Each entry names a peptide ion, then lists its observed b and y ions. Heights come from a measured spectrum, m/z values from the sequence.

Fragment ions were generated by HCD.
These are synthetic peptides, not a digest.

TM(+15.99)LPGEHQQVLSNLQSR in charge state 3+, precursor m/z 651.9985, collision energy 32
175.119 3 y1
249.090 78 b2
262.151 4 y2
362.174 15 b3
390.210 5 y3
503.294 4 y4
519.737 4 b9 2+
569.271 2 b10 2+
617.337 7 y5
655.352 13 y11 2+
704.369 28 y6
719.873 2 y12 2+
748.384 10 y13 2+
796.911 100 y14 2+
817.453 30 y7
853.453 36 y15 2+
890.438 3 b16 2+
916.521 14 y8
926.970 1 y16 2+
1044.580 13 y9
1172.638 9 y10
1309.697 2 y11
1495.761 1 y13

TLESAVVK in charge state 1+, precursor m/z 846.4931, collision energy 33
147.113 29 y1
215.139 64 b2
246.181 56 y2
344.182 44 b3
345.250 53 y3
416.287 26 y4
431.214 28 b4
502.251 100 b5
503.319 55 y5
601.319 76 b6
632.361 27 y6
700.388 10 b7

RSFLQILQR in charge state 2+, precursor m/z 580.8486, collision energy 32
175.119 100 y1
632.352 50 b5
657.404 17 y5
745.436 50 b6
858.520 50 b7
917.557 33 y7
986.578 50 b8
1004.589 67 y8